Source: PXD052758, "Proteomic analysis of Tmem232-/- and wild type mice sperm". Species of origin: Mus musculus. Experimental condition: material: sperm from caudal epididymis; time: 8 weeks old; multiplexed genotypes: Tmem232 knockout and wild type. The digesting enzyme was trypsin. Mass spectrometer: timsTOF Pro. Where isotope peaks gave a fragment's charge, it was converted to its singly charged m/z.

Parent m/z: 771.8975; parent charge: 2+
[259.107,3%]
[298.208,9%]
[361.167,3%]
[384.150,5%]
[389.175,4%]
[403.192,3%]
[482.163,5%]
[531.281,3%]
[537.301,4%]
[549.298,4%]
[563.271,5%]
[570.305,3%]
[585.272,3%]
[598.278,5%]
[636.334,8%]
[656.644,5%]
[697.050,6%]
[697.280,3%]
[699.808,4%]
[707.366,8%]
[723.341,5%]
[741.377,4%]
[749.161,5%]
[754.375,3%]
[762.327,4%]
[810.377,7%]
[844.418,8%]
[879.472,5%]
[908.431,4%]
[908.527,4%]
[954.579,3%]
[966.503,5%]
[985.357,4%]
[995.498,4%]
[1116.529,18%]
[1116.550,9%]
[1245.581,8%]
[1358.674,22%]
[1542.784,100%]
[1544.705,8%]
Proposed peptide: AIIEGSQHASPGFTK
How sure: secure, 99%
PTMs: none
Molecular formula: C68H107N19O22
Error: -2.2 ppm
Intensity explained: 55%
Backbone bonds with an ion: 7 of 14
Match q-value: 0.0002
Source protein: Testis anion transporter 1 (Slc26a8, Q8R0C3)
Residues: 839-853
Organism: Mus musculus
Neutral mass: 1541.780 Da
Order taken from the database: A1-I2, G5-Q7, P11-K15
Annotation: 549.298 y5, 636.334 y6, 707.366 y7, 844.418 y8, 1116.550 y11, 1245.581 y12, 1358.674 y13, 298.208 b3, 531.281 y5-H2O, 1542.784 precursor